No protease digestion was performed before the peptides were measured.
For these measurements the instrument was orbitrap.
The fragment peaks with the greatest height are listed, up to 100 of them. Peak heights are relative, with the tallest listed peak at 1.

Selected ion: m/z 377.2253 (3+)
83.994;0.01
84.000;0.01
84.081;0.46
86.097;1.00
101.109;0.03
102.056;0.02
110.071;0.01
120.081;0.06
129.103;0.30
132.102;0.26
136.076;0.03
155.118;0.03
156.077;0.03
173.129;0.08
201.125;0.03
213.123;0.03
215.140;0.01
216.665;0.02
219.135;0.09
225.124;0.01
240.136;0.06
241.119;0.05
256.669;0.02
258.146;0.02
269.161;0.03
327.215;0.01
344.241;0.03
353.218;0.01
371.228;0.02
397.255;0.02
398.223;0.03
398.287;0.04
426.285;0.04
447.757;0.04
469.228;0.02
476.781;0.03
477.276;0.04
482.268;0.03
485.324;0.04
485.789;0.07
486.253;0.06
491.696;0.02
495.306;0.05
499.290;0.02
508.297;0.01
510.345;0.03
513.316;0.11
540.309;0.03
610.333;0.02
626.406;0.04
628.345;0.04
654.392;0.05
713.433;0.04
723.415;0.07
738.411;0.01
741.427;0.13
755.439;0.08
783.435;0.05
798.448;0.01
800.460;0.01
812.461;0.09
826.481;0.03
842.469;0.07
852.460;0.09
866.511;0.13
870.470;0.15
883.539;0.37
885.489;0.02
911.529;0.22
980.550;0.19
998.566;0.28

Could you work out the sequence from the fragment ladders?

The precursor at m/z 377.2253 with charge 3+ has a neutral mass of 1128.654 Da.

Reading the b ions from the N-terminus, with a proton (1.007) as the start:
b2 258.146: +257.139 = maybe E + K, or R + T; order not shown
b3 371.228: +113.082 = L/I
b4 486.253: +115.025 = D
b6 755.439: +269.186 = maybe L/I + R; order not shown
b7 812.461: +57.022 = G
b8 911.529: +99.068 = V
b9 998.566: +87.037 = S
Subtract the last b ion from the whole peptide (MH+, less water): 113.08 = L/I

These steps get as far as <257.139>LD<269.186>GVSL, leaving the gaps open. L stands for leucine or isoleucine, which have the same mass.

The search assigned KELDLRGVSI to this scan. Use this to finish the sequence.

257.139 Da is KE, whose residues add up to 257.138.
269.186 Da is LR, whose residues add up to 269.185.
Whole peptide: calculated 1128.650 Da, measured 1128.654.

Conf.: very high
Fragment annotation: Imm-K-NH3 84.081; Imm-L/I 86.097; a1+ 101.109; Imm-E 102.056; y1+ 132.102; y2-H2O+ 201.125; y2+ 219.135; b2-H2O+ 240.136; b2-NH3+ 241.119; b2+ 258.146; internal LRG 327.215; b3-H2O+ 353.218; b3+ 371.228; b7-NH3++ 398.223; internal LRGV 426.285; b8-NH3++ 447.757; b4-NH3+ 469.228; b4+ 486.253; y5-H2O+ 513.316; y6-H2O+ 626.406; b6-NH3+ 738.411; y7-H2O+ 741.427; b6+ 755.439; b7+ 812.461; a8+ 883.539; b8+ 911.529; b9-H2O+ 980.550; b9+ 998.566